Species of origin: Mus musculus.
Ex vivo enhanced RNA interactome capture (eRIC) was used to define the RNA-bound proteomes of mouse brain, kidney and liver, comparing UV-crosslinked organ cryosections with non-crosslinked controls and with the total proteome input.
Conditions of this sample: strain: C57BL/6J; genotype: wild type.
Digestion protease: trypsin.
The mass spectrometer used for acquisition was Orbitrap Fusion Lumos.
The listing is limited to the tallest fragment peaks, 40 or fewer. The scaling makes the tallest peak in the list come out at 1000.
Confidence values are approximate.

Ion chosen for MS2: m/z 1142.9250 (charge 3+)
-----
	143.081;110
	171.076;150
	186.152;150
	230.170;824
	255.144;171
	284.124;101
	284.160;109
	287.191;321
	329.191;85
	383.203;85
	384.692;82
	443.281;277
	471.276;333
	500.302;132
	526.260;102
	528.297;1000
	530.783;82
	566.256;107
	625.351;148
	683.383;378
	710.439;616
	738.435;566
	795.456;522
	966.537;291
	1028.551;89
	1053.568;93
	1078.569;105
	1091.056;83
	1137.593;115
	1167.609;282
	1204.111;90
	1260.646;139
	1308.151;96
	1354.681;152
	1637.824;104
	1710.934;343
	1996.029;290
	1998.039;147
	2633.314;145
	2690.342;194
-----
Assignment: [+229.1629]-GP[+15.9949]AGPIGP[+15.9949]P[+15.9949]GPAGQP[+15.9949]GDK[+229.1629]GEGGSP[+15.9949]GLP[+15.9949]GIAGPR
Probability correct: 35%
Could also be: none of these [65%]
Matched peaks:
-----
	143.081;110 "internal GP[+15.9949]-CO"
	171.076;150 "internal GP[+15.9949]"
	186.152;150 "none"
	230.170;824 "tag ion"
	255.144;171 "y2-NH3"
	284.124;101 "internal GP[+15.9949]P[+15.9949]"
	284.160;109 "internal IGP[+15.9949]"
	287.191;321 "b1"
	329.191;85 "y3"
	383.203;85 "y4-NH3"
	384.692;82 "none"
	443.281;277 "a3"
	471.276;333 "b3"
	500.302;132 "a4"
	526.260;102 "none"
	528.297;1000 "b4"
	530.783;82 "none"
	566.256;107 "none"
	625.351;148 "b5"
	683.383;378 "y7"
	710.439;616 "a6"
	738.435;566 "b6"
	795.456;522 "b7"
	966.537;291 "y10"
	1028.551;89 "b18-H2O++"
	1053.568;93 "y11"
	1078.569;105 "b10"
	1091.056;83 "y21++"
	1137.593;115 "none"
	1167.609;282 "y13"
	1204.111;90 "none"
	1260.646;139 "none"
	1308.151;96 "y26-NH3++"
	1354.681;152 "none"
	1637.824;104 "none"
	1710.934;343 "y16"
	1996.029;290 "y19"
	1998.039;147 "none"
	2633.314;145 "none"
	2690.342;194 "none"
-----